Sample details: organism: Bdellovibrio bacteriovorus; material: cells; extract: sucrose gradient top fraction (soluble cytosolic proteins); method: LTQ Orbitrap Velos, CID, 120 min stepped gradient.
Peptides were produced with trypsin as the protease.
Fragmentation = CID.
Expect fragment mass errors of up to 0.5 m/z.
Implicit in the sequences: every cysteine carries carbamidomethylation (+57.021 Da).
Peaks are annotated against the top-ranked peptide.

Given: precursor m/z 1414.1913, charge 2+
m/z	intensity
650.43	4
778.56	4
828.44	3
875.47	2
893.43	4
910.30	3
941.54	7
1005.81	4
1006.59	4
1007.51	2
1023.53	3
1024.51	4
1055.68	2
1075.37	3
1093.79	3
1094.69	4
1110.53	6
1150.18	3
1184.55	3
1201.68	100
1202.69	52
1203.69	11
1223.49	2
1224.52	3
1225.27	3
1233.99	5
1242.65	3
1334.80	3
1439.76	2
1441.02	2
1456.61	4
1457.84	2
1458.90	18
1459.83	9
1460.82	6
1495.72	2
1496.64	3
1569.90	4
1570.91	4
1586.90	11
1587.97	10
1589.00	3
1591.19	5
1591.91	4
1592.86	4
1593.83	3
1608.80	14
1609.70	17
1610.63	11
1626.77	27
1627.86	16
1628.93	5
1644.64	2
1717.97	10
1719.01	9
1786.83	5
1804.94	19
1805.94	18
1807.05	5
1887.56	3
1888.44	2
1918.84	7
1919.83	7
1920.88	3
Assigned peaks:
ion	m/z
y9	1201.68
y9 M+1	1202.69
b15	1626.77
y15	1804.94
y15 M+1	1805.94
y12	1458.90
b15-NH3	1609.70
b15 M+1	1627.86
b15-H2O	1608.80
b15-NH3 M+1	1610.63
y13	1586.90
y13 M+1	1587.97
y14	1717.97
y12 M+1	1459.83
y14 M+1	1719.01
y7	941.54
b10	1110.53
y15-H2O	1786.83
y13-NH3	1569.90
b8-NH3	893.43
b9-NH3	1006.59
y6	778.56
y13-NH3 M+1	1570.91
y5	650.43
b13	1456.61
b9	1023.53
b8	910.30
b11-NH3	1224.52
b14-NH3	1496.64
y9-NH3	1184.55
b11-H2O	1223.49
b9-NH3 M+1	1007.51
b13-NH3	1439.76
b14-H2O	1495.72
Leading candidate: DVFTNEGFLSMQSGLPYYQYLVQK
Probability: 90%
Precursor mass error: +3.7 ppm | Share of listed intensity explained: 78% | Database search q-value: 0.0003 | Protein's organism: Bdellovibrio bacteriovorus